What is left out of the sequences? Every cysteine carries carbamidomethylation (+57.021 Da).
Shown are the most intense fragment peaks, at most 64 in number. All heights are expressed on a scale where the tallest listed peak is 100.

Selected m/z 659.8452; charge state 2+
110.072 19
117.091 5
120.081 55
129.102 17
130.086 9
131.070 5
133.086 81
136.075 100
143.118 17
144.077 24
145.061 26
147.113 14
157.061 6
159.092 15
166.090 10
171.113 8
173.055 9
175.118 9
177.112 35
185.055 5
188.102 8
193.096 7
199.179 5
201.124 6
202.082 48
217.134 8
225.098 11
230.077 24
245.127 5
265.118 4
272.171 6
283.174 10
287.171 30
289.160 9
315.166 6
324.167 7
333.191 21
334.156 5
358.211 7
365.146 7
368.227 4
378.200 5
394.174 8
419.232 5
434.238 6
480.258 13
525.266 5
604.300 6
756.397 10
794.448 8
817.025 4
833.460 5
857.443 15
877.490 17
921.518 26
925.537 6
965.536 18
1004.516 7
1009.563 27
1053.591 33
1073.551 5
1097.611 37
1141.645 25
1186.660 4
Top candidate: SGGLFTYIFWK
How sure: 99%
Could also be: none found
Molecular formula: C67H91N13O15 | Theoretical neutral mass: 1317.6758 Da | Precursor error: +0.1 ppm | Matched intensity: 40% | Bonds covered: 8 of 10 | Protein: NADH:ubiquinone reductase (non-electrogenic) (DASC09_038460, A0AAV5QP78) | Neutral mass: 1317.676 Da | Peptide ends: one end was not made by the enzyme
Marked peaks: 120.081 -> imm F | 129.102 -> y1-H2O | 130.086 -> y1-NH3 | 136.075 -> imm Y | 145.061 -> b2 | 147.113 -> y1 | 159.092 -> imm W | 202.082 -> b3 | 287.171 -> a4 | 315.166 -> b4 | 333.191 -> y2 | 378.200 -> internal-TYI | 480.258 -> y3 | 525.266 -> internal-LFTY | 756.397 -> y5 | 857.443 -> y6 | 1004.516 -> y7

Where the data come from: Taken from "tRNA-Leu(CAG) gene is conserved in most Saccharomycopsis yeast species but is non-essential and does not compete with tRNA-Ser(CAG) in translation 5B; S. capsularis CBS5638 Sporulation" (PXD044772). The sample was obtained from Saccharomycopsis capsularis. The sample: strain: CBS5638; material: cells; treatment: sporulation; time: 24 days; medium: YM agar. Digestion of the proteins employed trypsin. Instrument of acquisition: Q Exactive. The peak lists were processed by MaxQuant, which moves fragments of known charge to their 1+ m/z.